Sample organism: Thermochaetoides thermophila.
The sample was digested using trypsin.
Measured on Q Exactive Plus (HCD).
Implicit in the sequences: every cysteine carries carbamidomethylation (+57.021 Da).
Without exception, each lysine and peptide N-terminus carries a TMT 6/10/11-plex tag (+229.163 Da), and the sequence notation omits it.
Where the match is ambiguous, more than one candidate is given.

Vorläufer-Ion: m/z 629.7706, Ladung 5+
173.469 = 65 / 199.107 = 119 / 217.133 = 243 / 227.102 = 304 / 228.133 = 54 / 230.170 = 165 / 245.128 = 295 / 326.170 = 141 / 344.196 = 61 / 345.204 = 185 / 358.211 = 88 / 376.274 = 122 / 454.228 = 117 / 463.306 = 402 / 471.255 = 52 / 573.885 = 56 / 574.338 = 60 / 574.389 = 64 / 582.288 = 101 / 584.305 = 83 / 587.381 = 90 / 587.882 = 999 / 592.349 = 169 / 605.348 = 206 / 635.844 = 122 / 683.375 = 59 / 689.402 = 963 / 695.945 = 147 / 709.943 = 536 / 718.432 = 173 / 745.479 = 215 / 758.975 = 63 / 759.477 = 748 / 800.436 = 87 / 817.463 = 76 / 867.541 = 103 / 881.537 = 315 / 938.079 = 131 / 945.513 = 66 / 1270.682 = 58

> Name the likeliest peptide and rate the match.
FLDLVKPFVPFLPEVQQPESK - almost certain

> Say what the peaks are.
* 376.274 = y1
* 463.306 = y2
* 592.349 = y3
* 689.402 = y4
* 345.204 = y4++
* 817.463 = y5
* 945.513 = y6
* 1270.682 = y9
* 635.844 = y9++
* 605.348 = b3
* 718.432 = b4
* 587.882 = b6++
* 709.943 = b8++
* 759.477 = b9++
* 881.537 = b11++
* 938.079 = b12++
* 574.338 = y3-H2O
* 800.436 = y5-NH3
* 683.375 = y10-H2O++
* 199.107 = internal PE-CO
* 217.133 = internal PF-CO
* 227.102 = internal PE
* 228.133 = internal VQ
* 245.128 = internal PF
* 326.170 = internal PEV
* 344.196 = internal PFV
* 358.211 = internal PFL
* 454.228 = internal PEVQ
* 582.288 = internal PEVQQ
* 584.305 = internal PFLPE
* 230.170 = tag ion